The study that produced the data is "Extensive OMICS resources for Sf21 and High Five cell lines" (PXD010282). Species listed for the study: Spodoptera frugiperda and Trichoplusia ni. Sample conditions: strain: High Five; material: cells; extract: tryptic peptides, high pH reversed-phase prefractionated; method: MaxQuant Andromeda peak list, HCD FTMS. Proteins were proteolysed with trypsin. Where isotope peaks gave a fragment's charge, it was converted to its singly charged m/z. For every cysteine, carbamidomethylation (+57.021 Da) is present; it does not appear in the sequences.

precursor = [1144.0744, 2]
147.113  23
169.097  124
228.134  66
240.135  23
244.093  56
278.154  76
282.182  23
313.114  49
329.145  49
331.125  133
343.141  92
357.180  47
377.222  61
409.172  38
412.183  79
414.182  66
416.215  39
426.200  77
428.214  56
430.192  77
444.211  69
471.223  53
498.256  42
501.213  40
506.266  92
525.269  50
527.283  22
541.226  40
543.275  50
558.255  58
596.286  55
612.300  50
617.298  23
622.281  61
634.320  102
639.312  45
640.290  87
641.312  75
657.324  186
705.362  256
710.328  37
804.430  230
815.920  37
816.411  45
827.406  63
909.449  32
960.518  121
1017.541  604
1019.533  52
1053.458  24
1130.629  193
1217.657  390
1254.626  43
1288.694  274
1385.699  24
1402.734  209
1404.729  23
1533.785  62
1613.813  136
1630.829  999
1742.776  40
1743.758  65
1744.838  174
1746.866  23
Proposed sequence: VSAGDLNPMNASIGGVVAQEVMK, 99%
Elemental formula: C96H163N27O33S2; Calculated mass: 2286.1348 Da; Bond coverage: 17 of 22; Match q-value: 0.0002; Species: Trichoplusia ni; Neutral mass: 2286.134 Da; Stretches of unproven order: V1-D5, G15-V16
Fragment annotation:
147.113  23 y1
169.097  124 b2-H2O
228.134  66 LN internal
240.135  23 b3-H2O
244.093  56 AGD internal
278.154  76 y2
282.182  23 unknown
313.114  49 unknown
329.145  49 AQE internal
331.125  133 SAGD internal
343.141  92 NPM internal
357.180  47 QEV internal
377.222  61 y3
409.172  38 unknown
412.183  79 b5-H2O
414.182  66 PMNA internal
416.215  39 unknown
426.200  77 unknown
428.214  56 VAQE internal
430.192  77 b5
444.211  69 unknown
471.223  53 unknown
498.256  42 unknown
501.213  40 PMNAS internal
506.266  92 y4
525.269  50 b6-H2O
527.283  22 unknown
541.226  40 unknown
543.275  50 b6
558.255  58 unknown
596.286  55 unknown
612.300  50 unknown
617.298  23 y5-NH3
622.281  61 unknown
634.320  102 y5
639.312  45 b7-H2O
640.290  87 b7-NH3
641.312  75 unknown
657.324  186 b7
705.362  256 y6
710.328  37 unknown
804.430  230 y7
815.920  37 y16^2+
816.411  45 unknown
827.406  63 unknown
909.449  32 unknown
960.518  121 y9
1017.541  604 y10
1019.533  52 unknown
1053.458  24 b11-NH3
1130.629  193 y11
1217.657  390 y12
1254.626  43 unknown
1288.694  274 y13
1385.699  24 y14-NH3
1402.734  209 y14
1404.729  23 unknown
1533.785  62 y15
1613.813  136 y16-NH3
1630.829  999 y16
1742.776  40 unknown
1743.758  65 unknown
1744.838  174 unknown
1746.866  23 unknown